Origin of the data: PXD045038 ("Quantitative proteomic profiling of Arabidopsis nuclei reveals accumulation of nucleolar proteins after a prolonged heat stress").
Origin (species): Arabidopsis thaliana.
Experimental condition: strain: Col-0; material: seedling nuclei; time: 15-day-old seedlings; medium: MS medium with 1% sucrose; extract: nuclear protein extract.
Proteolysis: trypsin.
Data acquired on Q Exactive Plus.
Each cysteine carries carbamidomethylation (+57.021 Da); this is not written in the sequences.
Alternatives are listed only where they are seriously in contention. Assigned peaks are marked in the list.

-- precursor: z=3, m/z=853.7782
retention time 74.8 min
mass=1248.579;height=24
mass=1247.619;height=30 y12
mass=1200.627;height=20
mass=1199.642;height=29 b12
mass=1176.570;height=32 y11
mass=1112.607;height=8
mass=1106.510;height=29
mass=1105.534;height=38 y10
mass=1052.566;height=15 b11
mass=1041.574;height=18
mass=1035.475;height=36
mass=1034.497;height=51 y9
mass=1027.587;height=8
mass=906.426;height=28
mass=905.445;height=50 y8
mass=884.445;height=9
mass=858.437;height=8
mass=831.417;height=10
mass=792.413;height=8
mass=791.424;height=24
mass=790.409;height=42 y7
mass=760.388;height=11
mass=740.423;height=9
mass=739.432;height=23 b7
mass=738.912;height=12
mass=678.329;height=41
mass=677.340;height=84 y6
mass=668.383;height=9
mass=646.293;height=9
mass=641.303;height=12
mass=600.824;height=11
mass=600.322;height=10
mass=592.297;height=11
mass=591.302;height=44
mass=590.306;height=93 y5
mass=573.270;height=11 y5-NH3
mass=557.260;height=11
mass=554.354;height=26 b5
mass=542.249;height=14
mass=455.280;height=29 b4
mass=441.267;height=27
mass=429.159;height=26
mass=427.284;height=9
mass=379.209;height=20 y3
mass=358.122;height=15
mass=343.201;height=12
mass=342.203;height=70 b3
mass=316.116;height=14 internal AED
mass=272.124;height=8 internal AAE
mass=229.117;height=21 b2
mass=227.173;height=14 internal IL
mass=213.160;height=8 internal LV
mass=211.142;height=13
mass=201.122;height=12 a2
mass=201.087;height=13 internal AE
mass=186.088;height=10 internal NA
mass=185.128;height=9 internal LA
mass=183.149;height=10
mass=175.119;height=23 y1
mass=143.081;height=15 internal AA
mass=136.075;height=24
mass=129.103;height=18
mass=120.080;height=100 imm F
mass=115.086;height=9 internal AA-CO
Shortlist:
- LDILVNAAAGNFLAAAEDLSPNGFR (70%)
- IDILVNAAAGNFLAAAEDLSPNGFR (25%)
The I/L forms fit the peaks equally well.
Observed mass: 2558.313 Da